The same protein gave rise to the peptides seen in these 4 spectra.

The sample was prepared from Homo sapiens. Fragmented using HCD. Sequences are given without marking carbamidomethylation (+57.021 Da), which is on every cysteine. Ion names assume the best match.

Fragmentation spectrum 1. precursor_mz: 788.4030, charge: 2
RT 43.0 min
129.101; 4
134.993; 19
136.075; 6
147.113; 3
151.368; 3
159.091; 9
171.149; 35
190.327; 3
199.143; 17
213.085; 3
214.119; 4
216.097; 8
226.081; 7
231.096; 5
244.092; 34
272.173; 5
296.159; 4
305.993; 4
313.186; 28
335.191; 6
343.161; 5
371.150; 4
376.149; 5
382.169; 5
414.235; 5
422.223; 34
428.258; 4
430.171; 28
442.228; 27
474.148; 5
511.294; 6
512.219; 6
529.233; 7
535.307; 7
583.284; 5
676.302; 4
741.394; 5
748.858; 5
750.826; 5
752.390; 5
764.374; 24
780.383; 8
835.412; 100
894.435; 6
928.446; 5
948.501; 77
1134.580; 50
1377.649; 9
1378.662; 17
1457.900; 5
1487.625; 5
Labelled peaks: y1 +K = 147.113, y3 +ST = 335.191, y4 +S = 422.223, y5 +I = 535.307, y7 +ND = 764.374, y8 +A = 835.412, y9 +I = 948.501, y10 +W = 1134.580, y12 +NE = 1377.649, b2 +VV = 199.143, b3 +N = 313.186, b4 +E = 442.228, b6 +WI = 741.394, y1-H2O = 129.101, b3-NH3 = 296.159, a2 = 171.149, a4 = 414.235, internal VN = 214.119, internal NE-CO = 216.097, internal NE-H2O = 226.081, internal NE = 244.092, internal VNE = 343.161, internal NEW = 430.171, immonium W = 159.091
Rank 1: VVNEWIANDISSTK
Chance of being right: 0.99

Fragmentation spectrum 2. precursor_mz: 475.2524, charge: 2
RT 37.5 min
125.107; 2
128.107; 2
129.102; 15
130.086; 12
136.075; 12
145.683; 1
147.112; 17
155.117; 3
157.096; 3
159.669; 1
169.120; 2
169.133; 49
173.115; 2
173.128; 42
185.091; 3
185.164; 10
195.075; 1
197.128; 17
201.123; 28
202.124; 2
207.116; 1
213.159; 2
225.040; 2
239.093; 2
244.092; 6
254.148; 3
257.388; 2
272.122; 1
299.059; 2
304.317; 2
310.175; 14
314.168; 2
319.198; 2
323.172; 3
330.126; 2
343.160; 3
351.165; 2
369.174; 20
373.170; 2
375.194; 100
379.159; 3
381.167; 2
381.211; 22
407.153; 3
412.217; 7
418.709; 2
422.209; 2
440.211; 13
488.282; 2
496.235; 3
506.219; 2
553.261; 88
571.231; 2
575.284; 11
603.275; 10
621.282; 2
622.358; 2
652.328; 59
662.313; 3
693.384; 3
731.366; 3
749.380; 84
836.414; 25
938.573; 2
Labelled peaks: y1 +K = 147.112, y2 +Y = 310.175, y3 +A = 381.211, y4 +D = 496.235, y5 +G = 553.261, y6 +V = 652.328, y7 +P = 749.380, y7++ = 375.194, y8 +S = 836.414, y8++ = 418.709, b2 +IS = 201.123, y1-H2O = 129.102, y1-NH3 = 130.086, y7-H2O = 731.366, a2 = 173.128, internal VG = 157.096, internal PV-CO = 169.133, internal SP = 185.091, internal PV = 197.128, internal GDA = 244.092, internal PVG = 254.148, internal VGD = 272.122, internal VGDA = 343.160, internal PVGD = 369.174, internal GDAY = 407.153, internal PVGDA = 440.211, internal PVGDAY = 603.275, immonium Y = 136.075, b2 13C = 202.124
Rank 1: ISPVGDAYK
Chance of being right: 0.99

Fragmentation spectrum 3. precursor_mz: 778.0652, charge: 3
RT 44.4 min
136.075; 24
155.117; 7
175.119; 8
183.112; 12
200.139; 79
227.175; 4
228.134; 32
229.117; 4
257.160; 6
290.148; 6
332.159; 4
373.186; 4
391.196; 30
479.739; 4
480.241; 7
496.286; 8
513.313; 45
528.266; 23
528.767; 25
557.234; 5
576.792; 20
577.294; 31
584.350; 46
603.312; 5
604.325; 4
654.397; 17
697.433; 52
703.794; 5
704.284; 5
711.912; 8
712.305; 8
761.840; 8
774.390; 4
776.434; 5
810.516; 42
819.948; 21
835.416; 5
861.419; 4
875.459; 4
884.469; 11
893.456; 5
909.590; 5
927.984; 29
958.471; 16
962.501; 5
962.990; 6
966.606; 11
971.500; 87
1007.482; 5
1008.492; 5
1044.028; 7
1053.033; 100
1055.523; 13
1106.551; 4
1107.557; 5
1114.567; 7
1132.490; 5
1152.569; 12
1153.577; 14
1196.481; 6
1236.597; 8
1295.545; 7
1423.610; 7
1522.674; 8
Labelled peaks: y1 +R = 175.119, y4 +PLQ = 513.313, y4++ = 257.160, y5 +A = 584.350, y6 +L = 697.433, y7 +I = 810.516, y8 +V = 909.590, y9 +G = 966.606, y12++ +RNA = 654.397, y13++ +D = 711.912, y14++ +E = 776.434, y15++ +S = 819.948, y16++ +E = 884.469, y17++ +S = 927.984, y18++ +S = 971.500, y19++ +Y = 1053.033, b2 +NL = 228.134, b3 +Y = 391.196, b11 = 1295.545, b13 +AG = 1423.610, b13++ = 712.305, b14 +V = 1522.674, b14++ = 761.840, y4-NH3 = 496.286, y16-H2O++ = 875.459, y18-H2O++ = 962.501, y18-NH3++ = 962.990, y19-H2O++ = 1044.028, b3-H2O = 373.186, b13-NH3++ = 703.794, a2 = 200.139, internal IL = 227.175, immonium Y = 136.075
Rank 1: NLYSSESEDRNAGVILAPLQR
Chance of being right: 0.99

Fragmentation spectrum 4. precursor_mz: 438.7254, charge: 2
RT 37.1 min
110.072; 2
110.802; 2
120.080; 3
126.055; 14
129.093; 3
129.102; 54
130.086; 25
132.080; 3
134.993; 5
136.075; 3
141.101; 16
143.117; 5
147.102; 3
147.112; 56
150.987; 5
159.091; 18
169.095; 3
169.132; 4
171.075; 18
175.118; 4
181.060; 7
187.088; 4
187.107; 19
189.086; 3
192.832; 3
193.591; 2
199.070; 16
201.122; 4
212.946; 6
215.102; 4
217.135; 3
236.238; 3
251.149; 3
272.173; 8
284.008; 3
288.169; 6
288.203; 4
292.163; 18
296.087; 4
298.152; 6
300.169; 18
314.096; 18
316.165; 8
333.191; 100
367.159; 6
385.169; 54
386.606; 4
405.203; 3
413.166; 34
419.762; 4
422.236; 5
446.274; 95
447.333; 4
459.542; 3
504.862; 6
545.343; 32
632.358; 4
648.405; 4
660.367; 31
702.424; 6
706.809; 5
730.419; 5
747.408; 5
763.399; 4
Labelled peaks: y1 +K = 147.112, y2 +W = 333.191, y3 +L = 446.274, y4 +V = 545.343, y5 +D = 660.367, y1-H2O = 129.102, y1-NH3 = 130.086, y2-NH3 = 316.165, b2-H2O = 199.070, b3-H2O = 314.096, b4-H2O = 413.166, a2 = 189.086, internal DV-CO = 187.107, internal DV = 215.102, internal LW-CO = 272.173, internal LW = 300.169, immonium W = 159.091
Rank 1: ESDVLWK
Chance of being right: 0.99

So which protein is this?
Nicotinamide/nicotinic acid mononucleotide adenylyltransferase 1 (NMNAT1, Q9HAN9).

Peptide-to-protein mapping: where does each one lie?
ISPVGDAYK (48-56), ESDVLWK (199-205), VVNEWIANDISSTK (212-225), NLYSSESEDRNAGVILAPLQR (252-272).

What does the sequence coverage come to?
A total of 51 of 279 residues (18%).